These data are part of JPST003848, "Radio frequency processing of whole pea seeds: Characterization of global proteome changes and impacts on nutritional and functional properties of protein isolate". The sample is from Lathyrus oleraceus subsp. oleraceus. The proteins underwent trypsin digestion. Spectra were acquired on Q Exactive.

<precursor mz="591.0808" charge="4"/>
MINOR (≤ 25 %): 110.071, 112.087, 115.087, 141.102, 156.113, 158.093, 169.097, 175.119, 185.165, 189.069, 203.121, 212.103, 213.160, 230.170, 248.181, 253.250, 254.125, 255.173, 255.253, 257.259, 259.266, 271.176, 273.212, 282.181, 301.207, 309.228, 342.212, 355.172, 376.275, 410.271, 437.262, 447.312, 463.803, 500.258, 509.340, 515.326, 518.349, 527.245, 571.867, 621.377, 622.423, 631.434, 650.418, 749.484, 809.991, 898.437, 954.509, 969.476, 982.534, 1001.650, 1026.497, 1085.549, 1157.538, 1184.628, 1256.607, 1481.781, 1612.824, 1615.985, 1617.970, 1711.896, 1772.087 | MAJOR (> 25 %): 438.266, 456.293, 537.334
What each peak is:
175.119 y(1)
456.293 y(4)
982.534 y(9)
1481.781 y(14)
1612.824 y(15)
1711.896 y(16)
301.207 b(1)
438.266 b(2)
537.334 b(3)
650.418 b(4)
749.484 b(5)
158.093 y(1)-NH3
271.176 y(2)-NH3
342.212 y(3)-NH3
273.212 a(1)
410.271 a(2)
509.340 a(3)
622.423 a(4)
141.102 int. PA-CO
169.097 int. PA
185.165 int. VI-CO
189.069 int. MG
212.103 int. PN
213.160 int. VI
282.181 int. PAL
527.245 int. PNSID
110.071 H immonium
112.087 R-NH3 immonium
230.170 cleaved tag
Possible identities:
1) [TMT6plex]-AHVIVMGATNRPNSIDPALR [probable, 90%]
Monoisotopic mass: 2360.2950 Da; Precursor mass error: -0.4 ppm; Intensity explained: 72%